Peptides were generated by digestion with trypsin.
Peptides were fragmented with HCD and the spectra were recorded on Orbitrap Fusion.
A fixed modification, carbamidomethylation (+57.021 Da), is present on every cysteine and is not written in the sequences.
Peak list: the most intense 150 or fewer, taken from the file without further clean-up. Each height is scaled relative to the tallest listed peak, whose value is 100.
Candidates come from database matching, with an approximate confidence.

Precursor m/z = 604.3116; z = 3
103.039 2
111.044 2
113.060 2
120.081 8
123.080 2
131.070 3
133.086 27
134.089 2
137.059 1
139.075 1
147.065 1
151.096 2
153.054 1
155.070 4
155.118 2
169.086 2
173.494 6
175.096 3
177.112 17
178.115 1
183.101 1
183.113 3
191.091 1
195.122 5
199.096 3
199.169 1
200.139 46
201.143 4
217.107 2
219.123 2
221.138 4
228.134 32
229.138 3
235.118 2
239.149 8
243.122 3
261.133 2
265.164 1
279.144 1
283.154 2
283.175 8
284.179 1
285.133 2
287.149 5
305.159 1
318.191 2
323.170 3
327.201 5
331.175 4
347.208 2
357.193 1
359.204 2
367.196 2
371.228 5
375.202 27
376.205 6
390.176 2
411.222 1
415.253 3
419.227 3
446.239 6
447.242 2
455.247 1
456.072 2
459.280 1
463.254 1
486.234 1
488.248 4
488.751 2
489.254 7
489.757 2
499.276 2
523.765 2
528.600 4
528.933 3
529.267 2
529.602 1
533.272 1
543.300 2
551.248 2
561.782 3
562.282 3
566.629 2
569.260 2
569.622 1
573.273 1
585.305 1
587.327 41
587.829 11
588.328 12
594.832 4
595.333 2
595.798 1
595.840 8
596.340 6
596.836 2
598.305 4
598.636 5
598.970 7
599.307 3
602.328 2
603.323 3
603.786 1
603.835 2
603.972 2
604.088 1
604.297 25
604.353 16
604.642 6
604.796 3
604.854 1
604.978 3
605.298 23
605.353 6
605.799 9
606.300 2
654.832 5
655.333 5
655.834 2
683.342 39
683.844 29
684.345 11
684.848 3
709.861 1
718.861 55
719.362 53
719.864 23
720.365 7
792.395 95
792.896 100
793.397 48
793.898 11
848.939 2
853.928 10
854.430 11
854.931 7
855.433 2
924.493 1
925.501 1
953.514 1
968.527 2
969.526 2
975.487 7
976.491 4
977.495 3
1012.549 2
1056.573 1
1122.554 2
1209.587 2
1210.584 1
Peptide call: NLFAGVSFPEFKDSPR
Est. probability: 0.99
Other contenders: -
Mods: none
Elemental formula: C84H123N21O24
Theoretical neutral mass: 1809.9050 Da
Share of listed intensity explained: 62%
Bonds covered: 10 of 15
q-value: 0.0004
Ions assigned: 359.20 y3 +SPR | 975.49 y8 | 488.25 y8²⁺ | 1122.55 y9 +F | 561.78 y9²⁺ | 654.83 y11²⁺ +VS | 683.34 y12²⁺ +G | 718.86 y13²⁺ +A | 792.40 y14²⁺ +F | 528.60 y14³⁺ | 848.94 y15²⁺ +L | 228.13 b2 +NL | 375.20 b3 +F | 446.24 b4 +A | 602.33 b6 +GV | 1209.59 b11 | 709.86 y13-H2O²⁺ | 357.19 b3-H2O | 486.23 b5-NH3 | 585.31 b6-NH3 | 200.14 a2 | 347.21 a3 | 598.31 p-H2O³⁺ | 598.64 p-NH3³⁺ | 120.08 imm F | 201.14 a2 isotope | 229.14 b2 isotope | 376.21 b3 isotope | 447.24 b4 isotope | 488.75 y8²⁺ isotope | 528.93 y14³⁺ isotope | 529.27 y14³⁺ 2nd isotope | 529.60 y14³⁺ 3rd isotope | 562.28 y9²⁺ isotope | 598.97 p-NH3³⁺ isotope | 599.31 p-NH3³⁺ 2nd isotope | 655.33 y11²⁺ isotope | 655.83 y11²⁺ 2nd isotope | 683.84 y12²⁺ isotope | 684.35 y12²⁺ 2nd isotope | 684.85 y12²⁺ 3rd isotope | 719.36 y13²⁺ isotope | 719.86 y13²⁺ 2nd isotope | 720.37 y13²⁺ 3rd isotope | 792.90 y14²⁺ isotope | 793.40 y14²⁺ 2nd isotope | 793.90 y14²⁺ 3rd isotope | 976.49 y8 isotope | 977.50 y8 2nd isotope | 1210.58 b11 isotope